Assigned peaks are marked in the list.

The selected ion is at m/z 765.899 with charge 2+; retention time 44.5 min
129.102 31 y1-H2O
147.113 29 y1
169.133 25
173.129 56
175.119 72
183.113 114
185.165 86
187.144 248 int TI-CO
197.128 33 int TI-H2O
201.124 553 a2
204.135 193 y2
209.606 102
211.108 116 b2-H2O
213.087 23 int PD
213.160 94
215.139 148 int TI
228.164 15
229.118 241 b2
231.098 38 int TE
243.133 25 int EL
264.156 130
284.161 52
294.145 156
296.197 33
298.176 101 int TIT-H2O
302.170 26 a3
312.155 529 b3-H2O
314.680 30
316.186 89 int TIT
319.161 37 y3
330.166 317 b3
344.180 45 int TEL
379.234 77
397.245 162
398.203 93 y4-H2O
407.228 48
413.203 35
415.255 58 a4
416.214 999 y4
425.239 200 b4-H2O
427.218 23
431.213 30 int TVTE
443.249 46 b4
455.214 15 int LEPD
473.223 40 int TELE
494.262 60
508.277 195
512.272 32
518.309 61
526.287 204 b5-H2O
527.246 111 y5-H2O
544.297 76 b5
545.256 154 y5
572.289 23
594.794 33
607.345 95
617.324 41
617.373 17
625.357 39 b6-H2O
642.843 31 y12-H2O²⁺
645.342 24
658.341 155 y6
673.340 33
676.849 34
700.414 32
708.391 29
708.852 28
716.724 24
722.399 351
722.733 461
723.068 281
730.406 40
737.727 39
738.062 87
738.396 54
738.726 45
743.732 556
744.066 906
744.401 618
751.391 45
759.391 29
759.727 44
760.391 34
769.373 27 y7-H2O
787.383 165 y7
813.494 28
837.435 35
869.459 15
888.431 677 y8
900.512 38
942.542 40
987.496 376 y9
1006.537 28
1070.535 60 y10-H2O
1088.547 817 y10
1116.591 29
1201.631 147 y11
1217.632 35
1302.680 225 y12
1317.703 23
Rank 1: EVTITVTELEPDGK (confident)
Theoretical neutral mass: 1529.7825 Da
Source protein: Probable periplasmic serine endoprotease DegP-like (H16_A2560, Q0K8M8)
Residues: 367-380
Species: Cupriavidus necator
Precursor neutral mass: 1529.783 Da
Further peaks fit a co-eluting peptide: LVVTESGILGQADVK/2 at m/z 764.93, with 213.160 b2; 617.324 y6; 730.406 y7; 900.512 y9; 1116.591 y11; 1217.632 y12

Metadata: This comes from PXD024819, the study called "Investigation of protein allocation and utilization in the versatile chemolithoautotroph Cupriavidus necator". The analysed material came from Cupriavidus necator H16. Recorded for this sample: strain: H16 (DSM 428); genome: GCA_000009285.2; material: whole cells; setting: chemostat steady state; medium: minimal medium, ammonium limitation (fructose carbon source); dilution rate: 0.20 per hour. Protein digestion was performed with trypsin. The instrument was Q Exactive HF, and the fragmentation method was HCD.